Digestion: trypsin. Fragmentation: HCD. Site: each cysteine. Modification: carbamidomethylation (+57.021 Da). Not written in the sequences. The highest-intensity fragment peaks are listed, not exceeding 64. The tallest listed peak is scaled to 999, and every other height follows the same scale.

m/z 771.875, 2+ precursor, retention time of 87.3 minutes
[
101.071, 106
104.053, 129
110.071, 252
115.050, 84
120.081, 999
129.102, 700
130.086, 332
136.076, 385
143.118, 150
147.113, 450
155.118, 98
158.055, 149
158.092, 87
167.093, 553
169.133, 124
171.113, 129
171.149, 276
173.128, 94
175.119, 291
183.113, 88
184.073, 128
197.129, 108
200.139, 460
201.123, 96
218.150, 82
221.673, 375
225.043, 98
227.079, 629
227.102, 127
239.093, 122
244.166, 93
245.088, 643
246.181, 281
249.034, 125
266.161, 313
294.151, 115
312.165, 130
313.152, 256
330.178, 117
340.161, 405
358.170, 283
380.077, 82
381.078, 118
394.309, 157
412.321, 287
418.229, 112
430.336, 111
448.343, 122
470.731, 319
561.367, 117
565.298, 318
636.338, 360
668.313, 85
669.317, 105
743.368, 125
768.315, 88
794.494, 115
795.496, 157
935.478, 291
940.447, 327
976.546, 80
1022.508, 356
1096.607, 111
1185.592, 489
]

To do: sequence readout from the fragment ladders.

Since the precursor at m/z 771.875 has charge 2+, its neutral mass is 1541.735 Da.

y ions: C-terminus first, starting mass water plus a proton (19.018):
y1 147.113: +128.095 = K
y2 246.181: +99.068 = V
y4 418.229: +172.048 = a gap (could be D + G, in either order)
y5 565.298: +147.069 = F
y6 636.338: +71.040 = A
y? 935.478: +299.140 = a gap, left open
y? 1022.508: +87.030 = S
Delta (MH+ - last y): 520.23 = a gap, left open

b series, read from the N-terminus, starting from a proton (1.007):
b1 158.055: +157.048 = N with the terminal +43.01
b2 245.088: +87.033 = S
b3 358.170: +113.082 = L/I

The complement of y 1022.508 lies 163.07 from b 358.170: Y

From these steps alone: [Carbamyl]-NSLYS{299.140}AF{172.048}VK. Leu and Ile weigh the same, so both are written L.

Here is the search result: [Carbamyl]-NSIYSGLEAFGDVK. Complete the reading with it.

GLE weighs 299.148, for the gap of 299.140.
GD weighs 172.048, for the gap of 172.048.
Total: 1541.736 Da calculated, 1541.735 Da from the precursor.

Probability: 99%
Explained peaks:
| m/z | ion |
|---|---|
| 120.081 | imm(F) |
| 129.102 | y1-H2O |
| 130.086 | y1-NH3 |
| 136.076 | imm(Y) |
| 143.118 | int. GL-CO |
| 147.113 | y1 |
| 158.055 | b1 |
| 171.113 | int. GL |
| 173.128 | int. SI-CO |
| 183.113 | int. SI-H2O |
| 201.123 | int. SI |
| 227.079 | b2-H2O |
| 245.088 | b2 |
| 246.181 | y2 |
| 330.178 | a3 |
| 340.161 | b3-H2O |
| 358.170 | b3 |
| 418.229 | y4 |
| 565.298 | y5 |
| 636.338 | y6 |
| 935.478 | y9 |
| 1022.508 | y10 |
| 1185.592 | y11 |